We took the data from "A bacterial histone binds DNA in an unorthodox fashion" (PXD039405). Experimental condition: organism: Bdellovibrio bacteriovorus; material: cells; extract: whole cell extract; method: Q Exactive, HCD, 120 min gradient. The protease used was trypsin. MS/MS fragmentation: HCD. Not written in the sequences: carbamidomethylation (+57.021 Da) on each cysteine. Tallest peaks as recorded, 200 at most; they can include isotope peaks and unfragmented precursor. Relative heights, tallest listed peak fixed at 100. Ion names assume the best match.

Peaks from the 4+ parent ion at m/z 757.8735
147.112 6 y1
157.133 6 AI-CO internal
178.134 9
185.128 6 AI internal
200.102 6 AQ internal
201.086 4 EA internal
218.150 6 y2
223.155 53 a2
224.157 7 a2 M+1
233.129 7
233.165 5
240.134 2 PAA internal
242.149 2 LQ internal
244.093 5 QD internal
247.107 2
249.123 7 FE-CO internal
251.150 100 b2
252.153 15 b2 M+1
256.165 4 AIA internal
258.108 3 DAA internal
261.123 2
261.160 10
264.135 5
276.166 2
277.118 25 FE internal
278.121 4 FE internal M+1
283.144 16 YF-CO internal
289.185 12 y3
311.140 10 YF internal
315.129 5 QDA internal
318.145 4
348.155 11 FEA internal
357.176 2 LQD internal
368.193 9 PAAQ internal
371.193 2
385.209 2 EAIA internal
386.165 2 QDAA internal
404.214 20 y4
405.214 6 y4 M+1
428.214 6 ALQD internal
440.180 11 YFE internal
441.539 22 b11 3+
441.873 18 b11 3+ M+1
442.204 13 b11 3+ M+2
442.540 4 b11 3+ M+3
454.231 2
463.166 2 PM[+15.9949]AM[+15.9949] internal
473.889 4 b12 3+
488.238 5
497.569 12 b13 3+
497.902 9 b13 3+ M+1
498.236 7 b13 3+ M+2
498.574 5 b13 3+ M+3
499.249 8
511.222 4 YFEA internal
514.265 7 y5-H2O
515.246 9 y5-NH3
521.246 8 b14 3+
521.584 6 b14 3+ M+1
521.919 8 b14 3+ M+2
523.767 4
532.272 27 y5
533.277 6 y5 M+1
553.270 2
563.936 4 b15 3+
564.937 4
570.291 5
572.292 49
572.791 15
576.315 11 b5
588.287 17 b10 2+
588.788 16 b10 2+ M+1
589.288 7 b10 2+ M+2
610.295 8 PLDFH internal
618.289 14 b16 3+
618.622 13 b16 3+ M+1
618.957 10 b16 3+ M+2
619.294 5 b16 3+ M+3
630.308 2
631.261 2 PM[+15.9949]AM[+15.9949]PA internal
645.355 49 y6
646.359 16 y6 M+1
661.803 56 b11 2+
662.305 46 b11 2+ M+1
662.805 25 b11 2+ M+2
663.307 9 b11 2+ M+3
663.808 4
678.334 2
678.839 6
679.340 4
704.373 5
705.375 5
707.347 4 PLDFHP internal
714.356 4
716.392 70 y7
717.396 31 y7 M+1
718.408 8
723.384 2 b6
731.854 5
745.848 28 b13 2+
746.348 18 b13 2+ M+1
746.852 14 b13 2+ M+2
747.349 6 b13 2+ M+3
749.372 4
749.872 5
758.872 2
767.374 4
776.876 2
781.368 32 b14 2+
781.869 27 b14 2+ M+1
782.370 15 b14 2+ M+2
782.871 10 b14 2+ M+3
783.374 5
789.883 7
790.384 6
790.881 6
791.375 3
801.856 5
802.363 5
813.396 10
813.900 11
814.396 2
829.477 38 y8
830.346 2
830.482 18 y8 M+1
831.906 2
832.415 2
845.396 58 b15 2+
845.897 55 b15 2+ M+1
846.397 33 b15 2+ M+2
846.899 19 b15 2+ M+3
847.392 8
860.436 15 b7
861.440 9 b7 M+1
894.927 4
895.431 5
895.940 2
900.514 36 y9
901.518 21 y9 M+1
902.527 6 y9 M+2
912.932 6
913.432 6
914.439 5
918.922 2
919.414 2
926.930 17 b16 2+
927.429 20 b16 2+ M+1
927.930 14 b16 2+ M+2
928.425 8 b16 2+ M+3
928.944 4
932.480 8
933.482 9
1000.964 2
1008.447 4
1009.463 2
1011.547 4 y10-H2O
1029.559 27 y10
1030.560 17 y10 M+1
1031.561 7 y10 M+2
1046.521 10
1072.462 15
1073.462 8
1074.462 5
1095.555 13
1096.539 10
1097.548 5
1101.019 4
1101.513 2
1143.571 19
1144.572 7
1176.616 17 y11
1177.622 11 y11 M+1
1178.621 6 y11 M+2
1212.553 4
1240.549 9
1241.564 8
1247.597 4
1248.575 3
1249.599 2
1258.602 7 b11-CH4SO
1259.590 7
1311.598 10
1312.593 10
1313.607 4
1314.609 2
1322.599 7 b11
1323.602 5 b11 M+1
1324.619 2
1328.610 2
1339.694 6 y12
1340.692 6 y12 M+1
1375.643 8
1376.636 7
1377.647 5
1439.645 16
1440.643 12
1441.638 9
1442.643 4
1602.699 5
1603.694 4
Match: HLPLDFHPM[+15.9949]AM[+15.9949]PAAQYFEAIALQDAAK (very strong, 99%)
PTMs: oxidation on M9 and oxidation on M11
Chemical formula: C138H206N34O39S2
Theoretical neutral mass: 3027.4623 Da
Error: +0.9 ppm
Matched intensity: 73%
Source protein: Thiol:disulfide interchange protein (B9G79_14560, A0A1Z3NB67)
Protein positions: 138-164
Neutral mass: 3027.465 Da
Residues whose order the peaks leave open: H1-L2, P3-D5, P8-A10